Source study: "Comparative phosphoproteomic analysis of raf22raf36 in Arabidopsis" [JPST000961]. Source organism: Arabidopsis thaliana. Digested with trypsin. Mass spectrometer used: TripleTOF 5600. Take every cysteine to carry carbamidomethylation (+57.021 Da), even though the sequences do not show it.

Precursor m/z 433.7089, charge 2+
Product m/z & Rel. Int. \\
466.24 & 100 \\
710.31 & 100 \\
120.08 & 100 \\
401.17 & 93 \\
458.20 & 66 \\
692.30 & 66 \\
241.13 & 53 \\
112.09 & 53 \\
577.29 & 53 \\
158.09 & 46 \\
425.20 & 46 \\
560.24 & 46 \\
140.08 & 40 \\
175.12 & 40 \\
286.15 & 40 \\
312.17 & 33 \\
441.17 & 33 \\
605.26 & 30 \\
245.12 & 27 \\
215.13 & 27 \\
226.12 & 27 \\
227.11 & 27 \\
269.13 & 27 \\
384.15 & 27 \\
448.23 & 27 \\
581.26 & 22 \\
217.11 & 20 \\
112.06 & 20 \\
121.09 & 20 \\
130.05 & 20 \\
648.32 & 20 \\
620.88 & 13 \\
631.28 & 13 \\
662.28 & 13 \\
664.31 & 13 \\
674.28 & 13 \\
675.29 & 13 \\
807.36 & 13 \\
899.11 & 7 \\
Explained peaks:
175.12,y1 +R
466.24,y4 +GFS
581.26,y5 +D
710.31,y6 +E
286.15,b2 +RE
401.17,b3 +D
458.20,b4 +G
605.26,b5 +F
692.30,b6 +S
158.09,y1-NH3
448.23,y4-H2O
269.13,b2-NH3
384.15,b3-NH3
441.17,b4-NH3
674.28,b6-H2O
425.20,p-NH3 2+
112.09,imm. R-NH3
120.08,imm. F
Match: REDGFSR (almost certain, 99%)
Modified residues: none
Elemental formula: C35H55N13O13
Calculated mass: 865.4042 Da
Backbone bonds with an ion: 6 of 6
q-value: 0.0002